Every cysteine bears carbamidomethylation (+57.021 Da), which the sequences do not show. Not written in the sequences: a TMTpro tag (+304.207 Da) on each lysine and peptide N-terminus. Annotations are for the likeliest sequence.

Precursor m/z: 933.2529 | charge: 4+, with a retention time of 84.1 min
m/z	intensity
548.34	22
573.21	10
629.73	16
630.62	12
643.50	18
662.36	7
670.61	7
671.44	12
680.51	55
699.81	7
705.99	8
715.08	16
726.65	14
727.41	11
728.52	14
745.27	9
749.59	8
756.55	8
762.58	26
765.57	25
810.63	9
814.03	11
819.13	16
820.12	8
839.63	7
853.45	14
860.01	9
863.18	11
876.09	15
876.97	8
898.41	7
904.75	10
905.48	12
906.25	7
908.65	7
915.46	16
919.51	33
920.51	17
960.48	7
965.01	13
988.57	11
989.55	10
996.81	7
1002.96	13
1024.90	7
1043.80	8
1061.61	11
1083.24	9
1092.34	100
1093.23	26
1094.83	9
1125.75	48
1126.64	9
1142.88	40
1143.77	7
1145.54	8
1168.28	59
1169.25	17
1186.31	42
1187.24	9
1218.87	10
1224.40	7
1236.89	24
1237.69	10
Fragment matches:
- 643.50: y6^2
- 662.36: b3
- 680.51: b9^2
- 699.81: y7^2
- 749.59: y8^2
- 814.03: b12-H2O^2 or y9^2
- 853.45: y5
- 919.51: b5
- 920.51: b5+i
- 1002.96: b15^2
- 1043.80: y13^2 or b16-H2O^2
- 1092.34: y14^2
- 1142.88: y15^2
- 1145.54: b7
- 1186.31: y16^2
- 1236.89: y17^2
Candidates:
1. VEEQEPELTSTPNFVVEVIKN(+0.98)DDGK - 0.90
Mods: deamidation on N21 | Chemical formula: C146[13C]21H268N32[15N]6O56 | Precursor error: +0.2 ppm | Precursor neutral mass: 3728.982 Da

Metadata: Sample from Homo sapiens. The sample: material: retina (macular punch inferior to fovea); mixed in multiplex: post-mortem interval 12 h and 18 h, 7 donors; fraction: high pH fraction 22% acetonitrile. Digestion was done with trypsin. Spectra from Orbitrap Eclipse, fragmentation method CID. The fragment scans are low resolution (about ±0.5 m/z).